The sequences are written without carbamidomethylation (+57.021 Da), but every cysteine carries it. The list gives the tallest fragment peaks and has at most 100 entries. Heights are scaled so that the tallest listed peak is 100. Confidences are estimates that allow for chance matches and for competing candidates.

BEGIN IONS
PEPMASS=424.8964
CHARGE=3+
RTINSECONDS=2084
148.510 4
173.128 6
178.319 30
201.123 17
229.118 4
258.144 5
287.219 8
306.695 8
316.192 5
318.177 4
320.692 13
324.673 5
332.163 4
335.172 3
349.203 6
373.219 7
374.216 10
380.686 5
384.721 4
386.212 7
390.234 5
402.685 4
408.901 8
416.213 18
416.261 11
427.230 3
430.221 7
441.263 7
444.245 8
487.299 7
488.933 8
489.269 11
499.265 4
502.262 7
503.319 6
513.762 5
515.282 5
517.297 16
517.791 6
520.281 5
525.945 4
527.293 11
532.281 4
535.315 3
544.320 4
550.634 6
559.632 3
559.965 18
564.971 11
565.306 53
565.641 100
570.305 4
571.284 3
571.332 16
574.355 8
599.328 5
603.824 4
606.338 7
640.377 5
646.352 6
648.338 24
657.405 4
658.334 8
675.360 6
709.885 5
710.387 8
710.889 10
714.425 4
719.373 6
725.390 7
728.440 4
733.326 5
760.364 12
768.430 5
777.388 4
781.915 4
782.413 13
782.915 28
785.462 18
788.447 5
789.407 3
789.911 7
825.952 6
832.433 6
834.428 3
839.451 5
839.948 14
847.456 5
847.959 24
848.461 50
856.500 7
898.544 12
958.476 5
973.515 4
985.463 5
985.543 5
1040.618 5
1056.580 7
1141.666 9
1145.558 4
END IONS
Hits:
1) RLECVLEPTR	0.90
Modified residues: only the fixed ones
Chemical formula: C53H93N17O17S
Calculated mass: 1271.6656 Da
Error: +1.4 ppm
Bonds covered: 6 of 9
Stretches of unproven order: R1-L2, C4-V5, T9-R10
Peak annotations:
ion	m/z
c(3)	416.261
c(2)	287.219
b(5)	658.334
y(4)	502.262
b(6) 2+	386.212
y(3)	373.219
c(5)	675.360
c(6)	788.447
z(5)	599.328
b(8) 2+	499.265
Probably co-isolated: LREQIGALAATK/3 at m/z 424.25, with y(4) 390.234, y(5) 503.319, b(4) 527.293, y(6) 574.355, b(5) 640.377

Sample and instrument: Recorded for this sample: organism: Homo sapiens; method: Orbitrap Fusion Lumos, trypsin digest, EThcD. The digestion used trypsin. Ion dissociation was performed by EThcD.